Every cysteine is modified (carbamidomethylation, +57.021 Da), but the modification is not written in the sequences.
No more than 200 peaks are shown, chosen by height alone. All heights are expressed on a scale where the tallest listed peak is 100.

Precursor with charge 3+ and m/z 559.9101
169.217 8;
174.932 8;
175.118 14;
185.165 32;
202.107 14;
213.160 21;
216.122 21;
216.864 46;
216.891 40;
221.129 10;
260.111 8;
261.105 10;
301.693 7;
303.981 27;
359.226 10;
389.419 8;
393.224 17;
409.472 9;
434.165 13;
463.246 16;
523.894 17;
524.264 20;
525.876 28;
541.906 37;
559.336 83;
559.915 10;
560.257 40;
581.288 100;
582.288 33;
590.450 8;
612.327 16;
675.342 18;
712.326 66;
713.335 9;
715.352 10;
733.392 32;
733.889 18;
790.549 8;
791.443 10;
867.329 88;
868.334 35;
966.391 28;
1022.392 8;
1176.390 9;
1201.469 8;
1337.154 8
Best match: YGREDMDVMGMAFR, probability 0.90
Modified residues: none
Molecular formula: C70H108N20O22S3
Calculated mass: 1676.7109 Da
Precursor error: -1.5 ppm
Cleavages seen: 6 of 13
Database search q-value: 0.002
Protein's organism: Danio rerio
Order taken from the database: Y1-D7, A12-F13
Annotation: 175.118 -> y(1) | 393.224 -> y(3) | 434.165 -> b(7)^2 | 524.264 -> y(4) | 581.288 -> y(5) | 582.288 -> y(5) M+1 | 712.326 -> y(6) | 713.335 -> y(6) M+1 | 867.329 -> b(7) | 868.334 -> b(7) M+1 | 966.391 -> b(8)

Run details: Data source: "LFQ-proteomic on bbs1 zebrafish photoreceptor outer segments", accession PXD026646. Taxonomy: Danio rerio. Sample conditions: material: photoreceptor outer segments (retina); genotype: wild type sibling; time: adult, 5 months; extract: sucrose gradient enriched outer segments. Digestion protease: trypsin. Fragmentation was carried out by HCD, with Q Exactive HF as the instrument.